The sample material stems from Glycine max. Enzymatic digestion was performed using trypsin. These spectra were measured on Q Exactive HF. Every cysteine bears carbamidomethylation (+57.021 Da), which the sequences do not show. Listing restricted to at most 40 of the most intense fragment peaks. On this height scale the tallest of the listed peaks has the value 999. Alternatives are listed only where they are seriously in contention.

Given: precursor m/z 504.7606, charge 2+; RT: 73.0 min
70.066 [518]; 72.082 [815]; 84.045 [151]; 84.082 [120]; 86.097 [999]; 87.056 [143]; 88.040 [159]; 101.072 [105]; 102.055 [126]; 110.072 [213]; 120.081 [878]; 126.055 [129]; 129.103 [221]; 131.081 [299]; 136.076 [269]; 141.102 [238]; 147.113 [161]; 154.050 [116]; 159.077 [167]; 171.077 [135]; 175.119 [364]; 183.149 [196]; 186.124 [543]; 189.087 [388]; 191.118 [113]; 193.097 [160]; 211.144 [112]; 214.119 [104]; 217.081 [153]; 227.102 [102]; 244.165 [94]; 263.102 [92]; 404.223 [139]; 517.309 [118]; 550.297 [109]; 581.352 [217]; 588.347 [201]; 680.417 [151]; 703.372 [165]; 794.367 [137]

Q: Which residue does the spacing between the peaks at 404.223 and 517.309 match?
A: The two peaks differ by 113.086; this matches leucine or isoleucine (L/I), residue mass 113.084.

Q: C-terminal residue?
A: R (arginine).

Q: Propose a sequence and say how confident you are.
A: SAFDALAASR
Reliability: secure

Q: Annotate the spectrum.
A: 86.097 immonium L/I | 120.081 immonium F | 175.119 y1 | 131.081 a2 | 588.347 y6 | 159.077 b2 | 703.372 y7 | 88.040 immonium D | 404.223 y4 | 517.309 y5